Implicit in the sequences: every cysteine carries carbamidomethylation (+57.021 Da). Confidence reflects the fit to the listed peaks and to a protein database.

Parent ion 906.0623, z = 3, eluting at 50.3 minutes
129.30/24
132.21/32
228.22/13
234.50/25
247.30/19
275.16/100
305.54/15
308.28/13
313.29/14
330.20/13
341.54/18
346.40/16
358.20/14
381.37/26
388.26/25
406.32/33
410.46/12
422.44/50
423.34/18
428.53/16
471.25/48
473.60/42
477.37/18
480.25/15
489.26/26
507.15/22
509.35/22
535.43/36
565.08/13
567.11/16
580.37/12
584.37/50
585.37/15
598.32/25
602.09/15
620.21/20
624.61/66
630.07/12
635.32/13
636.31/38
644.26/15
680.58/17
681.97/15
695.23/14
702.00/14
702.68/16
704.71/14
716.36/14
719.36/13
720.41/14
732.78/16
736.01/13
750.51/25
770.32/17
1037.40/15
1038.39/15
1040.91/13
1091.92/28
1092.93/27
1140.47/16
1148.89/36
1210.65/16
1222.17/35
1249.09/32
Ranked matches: {"NCM(+15.99)LTTLCCGKNPLGDDDASATASK": "near certain, 99%"}
Chemical formula: C106H178N32O43S4
Precursor error: +1.6 ppm
Explained intensity: 39%
Neutral mass: 2715.165 Da
Order not shown by the fragments: N1-C2, T6-N12, P13-L14, G15-D17, A19-S20, S24-K25
Peak labels:
| m/z | ion |
|---|---|
| 234.50 | y2 |
| 247.30 | a2 |
| 275.16 | b2 |
| 305.54 | y3 |
| 388.26 | y4-H2O |
| 406.32 | y4 |
| 422.44 | b3 |
| 423.34 | b3+i |
| 477.37 | y5 |
| 535.43 | b4 |
| 624.61 | y13(2+) |
| 635.32 | y7 |
| 636.31 | b5 |
| 719.36 | b6-H2O |
| 720.41 | b6-NH3 |
| 750.51 | y8 |
| 1037.40 | y11 |
| 1091.92 | y21(2+) |
| 1210.65 | b10-NH3 |

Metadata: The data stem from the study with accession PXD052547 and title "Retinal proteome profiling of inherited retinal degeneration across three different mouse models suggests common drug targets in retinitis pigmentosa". Source species: Mus musculus. The proteins were cleaved with trypsin. The instrument was Orbitrap Fusion Lumos, and the fragmentation method was HCD. Fragment tolerance: 0.5 m/z.